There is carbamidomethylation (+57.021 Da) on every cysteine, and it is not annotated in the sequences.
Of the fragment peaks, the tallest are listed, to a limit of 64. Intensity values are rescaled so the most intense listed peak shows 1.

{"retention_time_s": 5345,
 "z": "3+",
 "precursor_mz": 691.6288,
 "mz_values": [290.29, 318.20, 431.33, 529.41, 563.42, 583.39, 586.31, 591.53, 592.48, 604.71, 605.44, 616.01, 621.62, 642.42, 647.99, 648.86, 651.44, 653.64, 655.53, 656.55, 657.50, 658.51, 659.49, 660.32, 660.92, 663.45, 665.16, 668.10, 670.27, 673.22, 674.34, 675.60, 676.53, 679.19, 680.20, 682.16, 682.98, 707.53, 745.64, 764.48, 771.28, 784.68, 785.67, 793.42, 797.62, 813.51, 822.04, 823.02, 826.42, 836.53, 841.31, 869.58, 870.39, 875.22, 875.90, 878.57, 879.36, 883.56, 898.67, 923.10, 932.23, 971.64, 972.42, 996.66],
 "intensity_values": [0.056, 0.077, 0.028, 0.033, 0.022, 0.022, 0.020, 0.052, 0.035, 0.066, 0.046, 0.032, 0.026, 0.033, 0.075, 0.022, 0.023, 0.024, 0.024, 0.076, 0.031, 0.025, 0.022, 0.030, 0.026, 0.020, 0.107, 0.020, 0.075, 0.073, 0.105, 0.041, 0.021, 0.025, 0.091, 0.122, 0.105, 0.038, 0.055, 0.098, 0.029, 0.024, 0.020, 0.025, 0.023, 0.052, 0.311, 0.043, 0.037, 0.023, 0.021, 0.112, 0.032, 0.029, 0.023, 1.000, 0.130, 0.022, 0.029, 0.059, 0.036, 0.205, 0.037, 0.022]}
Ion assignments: 841.31 = y(7) | 764.48 = y(13)++ | 822.04 = y(14)++ | 878.57 = y(15)++ | 971.64 = y(16)++ | 318.20 = b(2) | 431.33 = b(3) | 660.32 = b(5) | 869.58 = y(15)-H2O++
Best candidate: MWLDNTENDLNQGDDHR (0.99)
Elemental formula: C84H125N27O33S | Bonds covered: 6 of 16 | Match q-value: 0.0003

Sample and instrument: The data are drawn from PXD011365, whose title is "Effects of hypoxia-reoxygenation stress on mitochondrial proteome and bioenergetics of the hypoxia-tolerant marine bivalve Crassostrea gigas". Taxon: Magallana gigas. Conditions of this sample: material: gill mitochondria; extract: phosphoprotein-enriched mitochondrial proteins. Enzyme: trypsin. Method used for fragmentation: CID. Expect fragment mass errors of up to 0.5 m/z.